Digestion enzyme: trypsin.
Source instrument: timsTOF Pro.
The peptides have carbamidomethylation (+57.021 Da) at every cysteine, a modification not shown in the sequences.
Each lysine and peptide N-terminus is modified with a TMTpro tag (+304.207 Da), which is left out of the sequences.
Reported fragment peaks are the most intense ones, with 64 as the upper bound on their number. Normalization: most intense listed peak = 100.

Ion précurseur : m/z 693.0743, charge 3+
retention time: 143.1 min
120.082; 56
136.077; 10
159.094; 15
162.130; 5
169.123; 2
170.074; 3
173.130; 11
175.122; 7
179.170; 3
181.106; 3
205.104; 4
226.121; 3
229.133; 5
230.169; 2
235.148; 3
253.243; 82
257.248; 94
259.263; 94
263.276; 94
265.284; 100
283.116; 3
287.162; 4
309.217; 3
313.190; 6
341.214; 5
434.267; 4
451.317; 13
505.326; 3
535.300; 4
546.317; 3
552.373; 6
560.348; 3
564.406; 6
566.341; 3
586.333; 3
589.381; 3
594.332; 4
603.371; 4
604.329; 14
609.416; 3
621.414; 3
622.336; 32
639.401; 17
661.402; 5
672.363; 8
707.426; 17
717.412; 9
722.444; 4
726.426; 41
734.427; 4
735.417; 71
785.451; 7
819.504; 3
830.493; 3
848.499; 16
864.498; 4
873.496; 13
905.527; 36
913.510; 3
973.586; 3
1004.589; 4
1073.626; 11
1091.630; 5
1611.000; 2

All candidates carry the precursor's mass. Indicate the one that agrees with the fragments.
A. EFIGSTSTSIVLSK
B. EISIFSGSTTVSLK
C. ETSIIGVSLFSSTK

Result: C, ETSIIGVSLFSSTK.

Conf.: very strong, 99%
Explained peaks:
ion	m/z
b4	735.417
imm. F	120.082
y4	726.426
b6	905.527
b3	622.336
a4	707.426
y3	639.401
b5	848.499
b3-H2O	604.329
y1	451.317
y5	873.496
y7	1073.626
b4-H2O	717.412
y2	552.373
b8	1091.630
b7	1004.589
a3	594.332
b2	535.300
b5-H2O	830.493